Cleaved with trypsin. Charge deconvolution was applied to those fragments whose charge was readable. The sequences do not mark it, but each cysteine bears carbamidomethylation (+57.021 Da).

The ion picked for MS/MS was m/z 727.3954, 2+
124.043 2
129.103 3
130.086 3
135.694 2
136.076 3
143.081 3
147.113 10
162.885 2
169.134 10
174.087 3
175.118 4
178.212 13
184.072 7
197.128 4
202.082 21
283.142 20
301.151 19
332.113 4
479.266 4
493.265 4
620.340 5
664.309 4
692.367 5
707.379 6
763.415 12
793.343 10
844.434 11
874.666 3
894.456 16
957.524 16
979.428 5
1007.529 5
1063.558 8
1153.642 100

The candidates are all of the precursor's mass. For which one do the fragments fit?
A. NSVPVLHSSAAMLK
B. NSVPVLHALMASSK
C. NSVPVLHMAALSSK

A; NSVPVLHSSAAMLK. How many b and y ions does each candidate match? 10 for A, 8 for B and 8 for C.

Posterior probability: 99%
Fragment annotation:
y11 1153.642
b2 202.082
b3-H2O 283.142
b3 301.151
y9 957.524
y8 844.434
y1 147.113
internal VP-CO 169.134
b11 1063.558
b2-H2O 184.072
y7 707.379
y6 620.340
internal VP 197.128
y9(2+) 479.266
a2 174.087
y1-H2O 129.103
y1-NH3 130.086
internal AA 143.081